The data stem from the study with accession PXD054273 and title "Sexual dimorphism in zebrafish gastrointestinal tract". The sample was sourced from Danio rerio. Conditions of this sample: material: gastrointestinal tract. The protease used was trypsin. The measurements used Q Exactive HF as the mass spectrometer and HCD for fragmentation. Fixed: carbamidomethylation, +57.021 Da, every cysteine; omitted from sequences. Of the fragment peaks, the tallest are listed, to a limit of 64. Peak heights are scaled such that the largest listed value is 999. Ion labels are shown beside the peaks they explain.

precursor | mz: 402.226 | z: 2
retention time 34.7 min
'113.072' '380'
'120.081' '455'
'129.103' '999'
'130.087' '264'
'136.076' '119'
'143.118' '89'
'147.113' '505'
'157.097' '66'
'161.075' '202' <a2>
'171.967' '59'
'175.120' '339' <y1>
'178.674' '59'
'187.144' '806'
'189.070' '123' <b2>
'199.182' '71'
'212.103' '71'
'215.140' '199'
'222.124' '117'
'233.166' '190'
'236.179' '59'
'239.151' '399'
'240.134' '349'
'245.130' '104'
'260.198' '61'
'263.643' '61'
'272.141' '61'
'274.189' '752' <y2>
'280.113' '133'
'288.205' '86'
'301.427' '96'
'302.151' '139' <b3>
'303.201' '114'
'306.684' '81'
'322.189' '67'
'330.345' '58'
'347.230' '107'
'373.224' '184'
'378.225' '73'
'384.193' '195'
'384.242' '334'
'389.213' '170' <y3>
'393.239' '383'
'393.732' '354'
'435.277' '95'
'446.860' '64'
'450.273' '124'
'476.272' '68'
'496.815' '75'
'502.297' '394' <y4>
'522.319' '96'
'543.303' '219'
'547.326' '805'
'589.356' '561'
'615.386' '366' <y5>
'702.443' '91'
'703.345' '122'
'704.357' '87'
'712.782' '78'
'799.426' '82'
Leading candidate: GMILDVR
Assignment confidence: firm
Elemental formula: C34H62N10O10S
Theoretical neutral mass: 802.4371 Da
Intensity explained: 19%
Bonds covered: 5 of 6
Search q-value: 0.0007
Protein: Cholesterol 24-hydroxylase (cyp46a1.1, Q504G3)
Taxon: Danio rerio
Residues the ladder does not order: G1-M2